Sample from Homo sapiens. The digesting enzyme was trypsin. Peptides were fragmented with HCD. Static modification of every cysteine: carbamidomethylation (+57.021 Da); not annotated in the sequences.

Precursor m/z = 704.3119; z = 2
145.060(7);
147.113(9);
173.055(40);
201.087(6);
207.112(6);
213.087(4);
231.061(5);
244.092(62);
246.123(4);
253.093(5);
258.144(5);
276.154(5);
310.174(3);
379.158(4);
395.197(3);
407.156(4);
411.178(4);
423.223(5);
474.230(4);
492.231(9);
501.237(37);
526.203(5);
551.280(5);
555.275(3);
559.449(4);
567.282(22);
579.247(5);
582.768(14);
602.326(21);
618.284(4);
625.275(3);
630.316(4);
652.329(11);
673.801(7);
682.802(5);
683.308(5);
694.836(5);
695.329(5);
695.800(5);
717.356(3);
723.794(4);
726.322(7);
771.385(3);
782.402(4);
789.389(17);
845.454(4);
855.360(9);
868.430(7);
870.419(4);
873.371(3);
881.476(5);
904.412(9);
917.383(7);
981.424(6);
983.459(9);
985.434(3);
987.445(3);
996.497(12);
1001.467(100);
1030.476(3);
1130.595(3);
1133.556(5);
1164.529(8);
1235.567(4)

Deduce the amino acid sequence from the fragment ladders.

The uncharged mass of the precursor at m/z 704.3119 (2+) is 1406.609 Da.

y series (read from the C-terminus; start 19.018, water plus a proton):
y1 147.113: +128.095 = K
y2 276.154: +129.041 = E
y3 423.223: +147.069 = F
y4 551.280: +128.057 = Q
y5 652.329: +101.049 = T
y6 789.389: +137.060 = H
y7 904.412: +115.023 = D
y8 1001.467: +97.055 = P
y9 1164.529: +163.062 = Y
y10 1235.567: +71.038 = A
End of the y ladder to MH+: 172.05 = a gap that could be D + G

b series from the N-terminal end, starting value H+ (1.007):
b? 173.055: +172.048 = a gap that could be D + G
b? 244.092: +71.037 = A
b? 407.156: +163.064 = Y

What the steps support is [gap 172.048]AYPDHTQFEK; they leave the rest open.

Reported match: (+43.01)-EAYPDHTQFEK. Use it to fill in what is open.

(+43.01)-E accounts for the 172.048 gap (calc. 172.048).
Whole peptide: calculated 1406.610 Da, measured 1406.609.

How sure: almost certain
Ion assignments: y_8 1001.467, b_2 244.092, b_1 173.055, y_8++ 501.237, y_6 789.389, y_9++ 582.768, y_5 652.329, y_7 904.412, y_1 147.113, y_8-H2O 983.459, y_8-H2O++ 492.231, y_9 1164.529, PDHTQF internal 726.322, a_1 145.060, y_4 551.280, y_3 423.223, prec-NH3++ 695.800, y_2 276.154, DH internal 253.093, PDHTQ internal 579.247, y_2-H2O 258.144, a_3 379.158, y_10 1235.567, y_10++ 618.284, PD internal 213.087, b_3 407.156, y_6++ 395.197